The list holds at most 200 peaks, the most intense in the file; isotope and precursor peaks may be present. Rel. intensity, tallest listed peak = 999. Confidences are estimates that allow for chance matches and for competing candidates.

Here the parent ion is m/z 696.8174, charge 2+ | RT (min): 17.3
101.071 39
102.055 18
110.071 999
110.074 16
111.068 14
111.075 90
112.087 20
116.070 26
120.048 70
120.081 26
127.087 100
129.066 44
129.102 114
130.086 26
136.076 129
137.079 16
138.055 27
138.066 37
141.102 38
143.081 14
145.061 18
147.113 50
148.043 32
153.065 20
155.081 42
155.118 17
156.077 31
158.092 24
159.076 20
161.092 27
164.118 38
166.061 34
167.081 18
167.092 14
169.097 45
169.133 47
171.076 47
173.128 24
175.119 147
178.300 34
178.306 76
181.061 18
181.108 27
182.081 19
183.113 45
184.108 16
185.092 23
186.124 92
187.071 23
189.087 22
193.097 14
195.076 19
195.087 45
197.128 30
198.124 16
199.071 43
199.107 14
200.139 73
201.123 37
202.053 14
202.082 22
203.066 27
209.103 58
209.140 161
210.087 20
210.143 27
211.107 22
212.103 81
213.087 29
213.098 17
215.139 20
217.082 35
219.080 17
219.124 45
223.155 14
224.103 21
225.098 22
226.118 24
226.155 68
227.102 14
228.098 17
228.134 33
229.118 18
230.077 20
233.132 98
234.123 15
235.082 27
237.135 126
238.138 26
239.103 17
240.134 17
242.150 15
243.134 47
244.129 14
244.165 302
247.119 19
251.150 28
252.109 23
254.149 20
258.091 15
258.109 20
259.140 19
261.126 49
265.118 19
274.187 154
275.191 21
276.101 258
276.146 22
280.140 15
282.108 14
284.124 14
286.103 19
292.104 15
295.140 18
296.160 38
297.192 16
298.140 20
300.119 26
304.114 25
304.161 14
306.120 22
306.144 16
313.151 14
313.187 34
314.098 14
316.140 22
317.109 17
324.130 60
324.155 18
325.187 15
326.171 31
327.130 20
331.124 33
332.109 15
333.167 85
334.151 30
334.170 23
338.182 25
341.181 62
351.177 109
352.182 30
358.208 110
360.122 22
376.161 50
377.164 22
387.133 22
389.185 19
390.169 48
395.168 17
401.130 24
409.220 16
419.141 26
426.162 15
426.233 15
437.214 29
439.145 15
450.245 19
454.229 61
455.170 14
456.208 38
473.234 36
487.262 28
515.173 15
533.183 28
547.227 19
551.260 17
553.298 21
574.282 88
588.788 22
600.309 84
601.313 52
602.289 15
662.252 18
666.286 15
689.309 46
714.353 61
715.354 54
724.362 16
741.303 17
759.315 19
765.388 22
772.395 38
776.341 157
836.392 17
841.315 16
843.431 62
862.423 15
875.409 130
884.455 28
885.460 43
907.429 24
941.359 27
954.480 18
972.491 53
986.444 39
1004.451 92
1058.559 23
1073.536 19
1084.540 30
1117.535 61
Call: GAM[+15.9949]LEVSDTDNPK [firm]
Chemical formula: C56H93N15O24S | Monoisotopic mass: 1391.6239 Da | Precursor error: -2.6 ppm | Intensity explained: 26% | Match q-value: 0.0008 | Protein: Carbonic anhydrase (O3P69_006338, A0AAW0U2T6) | Location: 593-605 | Taxon: Scylla paramamosain | Residues whose order the peaks leave open: G1-A2
Assigned peaks:
- y1, 147.113
- y2, 244.165
- y3, 358.208
- y4, 473.234
- y5, 574.282
- y6, 689.309
- y7, 776.341
- y8, 875.409
- y9, 1004.451
- y10, 1117.535
- b2, 129.066
- b3, 276.101
- b4, 389.185
- y1-H2O, 129.102
- y1-NH3, 130.086
- y2-H2O, 226.155
- y3-NH3, 341.181
- y4-NH3, 456.208
- y7-NH3, 759.315
- y9-H2O, 986.444
- b3-CH4SO, 212.103
- b3-H2O, 258.091
- b4-CH4SO, 325.187
- b5-CH4SO, 454.229
- b6-CH4SO, 553.298
- a2, 101.071
- int. SDT-H2O, 286.103
- int. SDT, 304.114
- int. DTD-H2O, 314.098
- int. DNP, 327.130
- int. TDN, 331.124
- int. DTD, 332.109
- int. M[+15.9949]LE, 390.169
- int. SDTD, 419.141
- imm E, 102.055

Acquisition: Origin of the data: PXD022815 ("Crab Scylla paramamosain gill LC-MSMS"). Source species: Scylla paramamosain. enzyme=trypsin. Acquisition: HCD on Orbitrap Fusion Lumos.